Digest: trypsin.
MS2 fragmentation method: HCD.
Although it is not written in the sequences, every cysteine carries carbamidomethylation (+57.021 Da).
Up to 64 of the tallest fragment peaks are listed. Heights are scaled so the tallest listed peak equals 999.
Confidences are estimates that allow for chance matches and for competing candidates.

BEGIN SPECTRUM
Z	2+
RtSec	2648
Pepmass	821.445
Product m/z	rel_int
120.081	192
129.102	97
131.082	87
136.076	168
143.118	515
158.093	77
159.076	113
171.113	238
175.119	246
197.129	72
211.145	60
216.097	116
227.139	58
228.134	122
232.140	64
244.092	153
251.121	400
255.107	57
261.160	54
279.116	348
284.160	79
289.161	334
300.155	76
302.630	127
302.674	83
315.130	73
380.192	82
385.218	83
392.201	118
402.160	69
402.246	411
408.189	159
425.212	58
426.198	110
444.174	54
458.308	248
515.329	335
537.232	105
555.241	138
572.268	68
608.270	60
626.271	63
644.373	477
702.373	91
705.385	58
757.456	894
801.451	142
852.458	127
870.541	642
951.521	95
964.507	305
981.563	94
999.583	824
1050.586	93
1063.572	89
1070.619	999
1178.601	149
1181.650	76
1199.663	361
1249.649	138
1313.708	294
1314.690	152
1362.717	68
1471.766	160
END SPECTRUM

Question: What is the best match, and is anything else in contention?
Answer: GIGTNEAEIIEILGGR
Conf.: very high

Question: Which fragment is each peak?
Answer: 131.082 is internal-GT-CO, 143.118 is a2, 158.093 is y1-NH3, 159.076 is internal-GT, 171.113 is b2, 175.119 is y1, 216.097 is internal-TN, 228.134 is b3, 232.140 is y2, 244.092 is internal-NE, 289.161 is y3, 315.130 is internal-NEA, 385.218 is y4-NH3, 402.160 is internal-GTNE, 402.246 is y4, 425.212 is b5-H2O, 426.198 is b5-NH3, 444.174 is internal-NEAE, 515.329 is y5, 555.241 is b6-NH3, 572.268 is b6, 644.373 is y6, 757.456 is y7, 870.541 is y8, 999.583 is y9, 1070.619 is y10, 1181.650 is y11-H2O, 1199.663 is y11, 1313.708 is y12, 1471.766 is y14
Likely also present: MFLADVYVEDGIIR, 2+, precursor 820.92. Ions: 279.116 is b2, 392.201 is b3, 458.308 is y4, 702.373 is y6, 801.451 is y7, 964.507 is y8, 1063.572 is y9, 1178.601 is y10, 1249.649 is y11, 1362.717 is y12